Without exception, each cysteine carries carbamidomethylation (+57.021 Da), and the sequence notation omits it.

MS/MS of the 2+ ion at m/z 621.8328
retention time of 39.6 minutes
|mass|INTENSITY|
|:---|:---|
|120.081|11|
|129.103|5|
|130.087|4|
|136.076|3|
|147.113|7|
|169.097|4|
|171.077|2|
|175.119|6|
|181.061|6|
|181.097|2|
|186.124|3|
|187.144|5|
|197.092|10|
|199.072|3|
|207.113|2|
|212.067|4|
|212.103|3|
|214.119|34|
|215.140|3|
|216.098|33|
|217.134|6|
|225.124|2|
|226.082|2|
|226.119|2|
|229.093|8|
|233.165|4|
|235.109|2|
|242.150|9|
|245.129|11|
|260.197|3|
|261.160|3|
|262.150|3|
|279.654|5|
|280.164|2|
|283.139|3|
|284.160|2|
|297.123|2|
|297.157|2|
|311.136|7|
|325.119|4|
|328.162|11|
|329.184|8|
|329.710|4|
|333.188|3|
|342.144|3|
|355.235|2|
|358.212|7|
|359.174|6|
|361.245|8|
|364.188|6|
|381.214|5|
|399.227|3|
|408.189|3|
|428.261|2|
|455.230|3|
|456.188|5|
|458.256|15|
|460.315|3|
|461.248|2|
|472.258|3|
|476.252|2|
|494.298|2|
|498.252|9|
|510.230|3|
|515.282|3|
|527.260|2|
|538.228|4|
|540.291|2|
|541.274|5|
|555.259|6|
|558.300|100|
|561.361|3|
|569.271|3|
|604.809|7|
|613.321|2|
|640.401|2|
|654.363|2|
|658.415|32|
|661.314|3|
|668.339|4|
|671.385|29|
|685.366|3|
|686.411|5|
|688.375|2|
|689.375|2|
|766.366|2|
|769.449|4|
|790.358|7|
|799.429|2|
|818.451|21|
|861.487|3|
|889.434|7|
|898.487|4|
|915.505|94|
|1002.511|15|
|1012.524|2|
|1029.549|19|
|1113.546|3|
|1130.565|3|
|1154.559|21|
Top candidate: VNNPFLPQASR
Probability correct: 99%
Modified residues: none
Calculated mass: 1241.6517 Da
Mass error: -0.5 ppm
From protein: N-acetylglucosamine-1-phosphotransferase subunit gamma (GNPTG, Q9UJJ9)
Location: 38-48
Species: Homo sapiens
Measured neutral mass: 1241.651 Da
Matched peaks:
120.081	imm F
175.119	y1
186.124	a2
197.092	b2-NH3
212.103	int. NP
214.119	b2
217.134	int. PF-CO
226.119	int. PQ
229.093	int. NN
233.165	int. FL-CO
245.129	int. PF
261.160	int. FL
262.150	y2
279.654	y5^2
297.157	int. PQA
311.136	b3-NH3
328.162	b3
333.188	y3
358.212	int. PFL
359.174	int. NPF
408.189	b4-NH3
458.256	y8^2
461.248	y4
472.258	int. NPFL
515.282	y9^2
540.291	y5-H2O
541.274	y5-NH3
555.259	b5-NH3
558.300	y5
613.321	prec-NH3^2
654.363	y6-NH3
668.339	b6-NH3
671.385	y6
685.366	b6
818.451	y7
898.487	y8-NH3
915.505	y8
1012.524	y9-NH3
1029.549	y9

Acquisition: Species of origin: Homo sapiens. Acquired with HCD fragmentation.